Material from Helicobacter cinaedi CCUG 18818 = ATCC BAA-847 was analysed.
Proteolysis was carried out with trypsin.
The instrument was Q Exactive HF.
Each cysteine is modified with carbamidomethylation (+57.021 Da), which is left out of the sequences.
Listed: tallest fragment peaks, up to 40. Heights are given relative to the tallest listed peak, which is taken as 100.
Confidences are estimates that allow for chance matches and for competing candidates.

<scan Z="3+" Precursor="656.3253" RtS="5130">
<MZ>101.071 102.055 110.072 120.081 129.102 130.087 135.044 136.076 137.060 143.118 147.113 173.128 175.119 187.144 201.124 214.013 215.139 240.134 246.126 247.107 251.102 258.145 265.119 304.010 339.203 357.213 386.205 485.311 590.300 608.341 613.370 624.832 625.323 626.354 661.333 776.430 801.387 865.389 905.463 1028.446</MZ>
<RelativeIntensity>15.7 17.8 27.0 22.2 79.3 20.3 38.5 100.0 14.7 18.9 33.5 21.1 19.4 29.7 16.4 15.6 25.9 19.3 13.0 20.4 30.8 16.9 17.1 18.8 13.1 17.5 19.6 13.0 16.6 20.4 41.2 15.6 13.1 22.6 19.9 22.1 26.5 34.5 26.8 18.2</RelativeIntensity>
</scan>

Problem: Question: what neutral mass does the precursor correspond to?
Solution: Computed: 1965.954 Da. Method: (m/z − 1.00728) × 3.

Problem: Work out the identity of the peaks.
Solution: y1 147.113 | y4 590.300 | y5 661.333 | y7 865.389 | y8 1028.446 | b2 258.145 | b3 357.213 | b6 626.354 | y1-H2O 129.102 | y1-NH3 130.087 | y3-H2O 386.205 | y7-CH4SO 801.387 | b2-H2O 240.134 | b3-H2O 339.203 | b6-H2O 608.341 | a1 102.055 | immonium Q 101.071 | immonium Y 136.076

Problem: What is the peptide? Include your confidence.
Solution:
* EKVPATIAEYGM[Oxidation]AWEQK: secure

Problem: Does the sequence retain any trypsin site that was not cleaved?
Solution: Cleavage did not occur after K2; the total is 1.

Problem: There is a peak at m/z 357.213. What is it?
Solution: The signal at m/z 357.213 is annotated b3: the first 3 residues (EKV), charge 1+.

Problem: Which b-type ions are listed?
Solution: b2, b3 and b6.